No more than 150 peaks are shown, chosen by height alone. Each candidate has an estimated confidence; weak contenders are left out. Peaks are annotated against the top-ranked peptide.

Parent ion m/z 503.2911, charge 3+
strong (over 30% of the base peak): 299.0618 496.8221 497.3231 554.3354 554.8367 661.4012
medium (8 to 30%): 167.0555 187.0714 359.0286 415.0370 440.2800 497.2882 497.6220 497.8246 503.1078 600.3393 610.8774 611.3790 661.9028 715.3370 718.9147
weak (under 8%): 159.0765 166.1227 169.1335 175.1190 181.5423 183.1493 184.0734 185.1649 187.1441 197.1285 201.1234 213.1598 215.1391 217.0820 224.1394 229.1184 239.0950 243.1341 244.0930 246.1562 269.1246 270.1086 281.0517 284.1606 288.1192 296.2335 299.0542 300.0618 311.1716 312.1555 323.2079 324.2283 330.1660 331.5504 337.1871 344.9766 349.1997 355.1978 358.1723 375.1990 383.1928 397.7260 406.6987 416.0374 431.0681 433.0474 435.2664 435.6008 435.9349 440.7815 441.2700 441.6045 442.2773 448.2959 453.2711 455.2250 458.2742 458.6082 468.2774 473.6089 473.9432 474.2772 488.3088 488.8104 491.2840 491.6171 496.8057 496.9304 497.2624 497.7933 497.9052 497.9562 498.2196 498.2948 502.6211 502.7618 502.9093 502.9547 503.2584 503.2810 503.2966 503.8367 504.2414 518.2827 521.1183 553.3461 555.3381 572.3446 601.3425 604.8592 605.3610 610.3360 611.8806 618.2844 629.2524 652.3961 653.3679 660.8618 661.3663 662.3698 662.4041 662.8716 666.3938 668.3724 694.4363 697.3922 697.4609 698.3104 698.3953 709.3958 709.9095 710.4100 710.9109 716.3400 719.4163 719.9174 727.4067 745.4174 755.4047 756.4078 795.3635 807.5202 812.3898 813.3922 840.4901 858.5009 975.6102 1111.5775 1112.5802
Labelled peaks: y8++ (448.2959); y9++ +P (496.8221); y10++ +D (554.3354); y11++ +L (610.8774); y12++ +T (661.4012); y12+++ (441.2700); y13++ +D (718.9147); b2 +AD (187.0714); b3 +T (288.1192); y6-NH3 (694.4363); y7-NH3 (807.5202); y9-NH3 (975.6102); y9-NH3++ (488.3088); y12-H2O++ (652.3961); y13-H2O++ (709.9095); b3-H2O (270.1086); b4-H2O (383.1928); b5-H2O (498.2196); a2 (159.0765); prec-H2O+++ (497.2882); int. TL-CO (187.1441); int. TL-H2O (197.1285); int. LD-CO (201.1234); int. TL (215.1391); int. DT (217.0820); int. LD (229.1184); int. DTL-H2O (312.1555); int. DTL (330.1660); y12+++ isotope (441.6045); y9-NH3++ isotope (488.8104); prec-H2O+++ isotope (497.6220); y10++ isotope (554.8367); y10++ 2nd isotope (555.3381); y11++ isotope (611.3790); y11++ 2nd isotope (611.8806); y12++ isotope (661.9028); y12++ 2nd isotope (662.4041); y13-H2O++ isotope (710.4100); y13-H2O++ 2nd isotope (710.9109); y13++ isotope (719.4163); y13++ 2nd isotope (719.9174)
Peptide matches: {"ADTLDPALLRPGRL": "fairly confident, 90%"}
Mods: none; Molecular formula: C66H114N20O20; Explained intensity: 48%; Protein: 26S proteasome regulatory subunit 6B (PSMC4, P43686); Position in protein: 314-327

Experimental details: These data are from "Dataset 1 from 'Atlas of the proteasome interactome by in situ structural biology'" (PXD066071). The biological source of the sample is Homo sapiens. Conditions of this sample: treatment: in situ SDA crosslinking with UV; fraction: SEC fraction 9. Enzymatic digestion was performed using trypsin. Which instrument? Orbitrap Eclipse.